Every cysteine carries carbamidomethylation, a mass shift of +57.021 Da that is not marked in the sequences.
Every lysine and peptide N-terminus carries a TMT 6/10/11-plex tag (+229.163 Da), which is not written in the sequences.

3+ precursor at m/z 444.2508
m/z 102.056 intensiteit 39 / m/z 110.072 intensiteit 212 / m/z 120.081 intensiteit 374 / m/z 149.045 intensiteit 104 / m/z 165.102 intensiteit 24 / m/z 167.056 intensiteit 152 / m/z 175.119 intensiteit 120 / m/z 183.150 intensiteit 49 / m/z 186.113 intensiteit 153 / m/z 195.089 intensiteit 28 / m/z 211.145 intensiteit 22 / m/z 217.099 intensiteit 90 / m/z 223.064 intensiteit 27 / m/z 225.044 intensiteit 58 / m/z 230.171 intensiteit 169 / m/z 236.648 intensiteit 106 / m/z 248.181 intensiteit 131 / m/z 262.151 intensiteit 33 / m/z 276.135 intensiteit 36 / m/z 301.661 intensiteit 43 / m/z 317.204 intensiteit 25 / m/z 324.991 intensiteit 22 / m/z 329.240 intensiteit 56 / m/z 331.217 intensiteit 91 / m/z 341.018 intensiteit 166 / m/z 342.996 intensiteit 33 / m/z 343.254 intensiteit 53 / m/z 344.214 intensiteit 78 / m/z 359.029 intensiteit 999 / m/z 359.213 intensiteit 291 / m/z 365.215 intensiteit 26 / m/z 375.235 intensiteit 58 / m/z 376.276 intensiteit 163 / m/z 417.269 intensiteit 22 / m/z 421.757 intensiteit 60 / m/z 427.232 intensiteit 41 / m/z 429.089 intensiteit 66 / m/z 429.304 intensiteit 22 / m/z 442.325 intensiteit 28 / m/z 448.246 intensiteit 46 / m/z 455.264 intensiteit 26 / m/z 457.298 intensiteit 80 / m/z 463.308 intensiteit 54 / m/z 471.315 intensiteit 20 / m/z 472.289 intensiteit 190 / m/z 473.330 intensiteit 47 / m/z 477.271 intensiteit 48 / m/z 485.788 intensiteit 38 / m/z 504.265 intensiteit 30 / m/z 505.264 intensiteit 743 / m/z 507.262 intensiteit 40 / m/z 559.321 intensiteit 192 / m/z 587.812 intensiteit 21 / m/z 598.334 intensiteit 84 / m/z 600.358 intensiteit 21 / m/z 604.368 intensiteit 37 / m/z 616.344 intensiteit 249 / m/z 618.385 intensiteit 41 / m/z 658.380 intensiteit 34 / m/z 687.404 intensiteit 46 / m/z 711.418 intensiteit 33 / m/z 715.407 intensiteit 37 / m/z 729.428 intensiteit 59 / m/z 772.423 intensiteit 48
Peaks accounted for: 175.119 (y1), 262.151 (y2), 375.235 (y3), 472.289 (y4), 236.648 (y4 2+), 559.321 (y5), 616.344 (y6), 729.428 (y7), 365.215 (y7 2+), 317.204 (b1), 448.246 (b2), 505.264 (b3), 715.407 (b5), 772.423 (b6), 455.264 (y4-NH3), 598.334 (y6-H2O), 711.418 (y7-H2O), 477.271 (a3), 687.404 (a5), 230.171 (intact tag)
Peptide matches:
- SMGPLGSPLSR (prob. 99%)
Theoretical neutral mass: 1329.7278 Da; Precursor mass error: +2.1 ppm; Neutral mass: 1329.731 Da; Peptide ends: one end was not made by the enzyme; Residues whose order the peaks leave open: none

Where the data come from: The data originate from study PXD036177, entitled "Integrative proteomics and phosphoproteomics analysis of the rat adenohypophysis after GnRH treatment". Sample source (organism): Rattus norvegicus. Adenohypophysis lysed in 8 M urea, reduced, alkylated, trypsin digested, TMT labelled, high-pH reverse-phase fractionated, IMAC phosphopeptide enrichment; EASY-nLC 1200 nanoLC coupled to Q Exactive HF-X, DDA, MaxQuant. The sample: material: adenohypophysis; multiplexed conditions: negative control and GnRH (gonadorelin) treated. Proteins were subjected to digestion with trypsin. Fragmentation by HCD.